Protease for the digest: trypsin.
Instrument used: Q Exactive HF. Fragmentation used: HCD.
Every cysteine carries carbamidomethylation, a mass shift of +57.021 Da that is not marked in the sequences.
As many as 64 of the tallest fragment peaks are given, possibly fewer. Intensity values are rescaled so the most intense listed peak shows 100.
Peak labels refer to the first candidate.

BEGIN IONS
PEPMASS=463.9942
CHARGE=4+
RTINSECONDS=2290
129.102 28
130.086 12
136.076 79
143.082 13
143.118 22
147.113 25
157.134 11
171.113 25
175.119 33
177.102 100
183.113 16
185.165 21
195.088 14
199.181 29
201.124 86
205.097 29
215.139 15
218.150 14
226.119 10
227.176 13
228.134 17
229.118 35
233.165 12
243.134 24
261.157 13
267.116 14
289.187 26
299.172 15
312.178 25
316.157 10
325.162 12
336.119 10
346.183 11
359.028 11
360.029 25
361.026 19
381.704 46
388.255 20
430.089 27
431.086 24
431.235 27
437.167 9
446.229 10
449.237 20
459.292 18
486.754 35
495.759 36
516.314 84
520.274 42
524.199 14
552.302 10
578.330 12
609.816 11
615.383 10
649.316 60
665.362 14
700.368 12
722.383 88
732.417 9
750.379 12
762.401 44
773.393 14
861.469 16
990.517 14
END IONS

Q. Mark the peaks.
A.
immonium Y: 136.076
y1: 175.119
a2: 199.181
b2: 227.176
y2: 312.178
y5-H2O^2: 316.157
y5^2: 325.162
int. GYD: 336.119
y6^2: 381.704
y7^2: 431.235
int. TGYD: 437.167
y3: 449.237
y8-H2O^2: 486.754
y8^2: 495.759
y4: 520.274
y9^2: 552.302
y10^2: 609.816
y5: 649.316
y6: 762.401
y7: 861.469
y8: 990.517

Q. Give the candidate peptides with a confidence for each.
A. LLSTGYDIEVIEAHHR (confidence 0.99)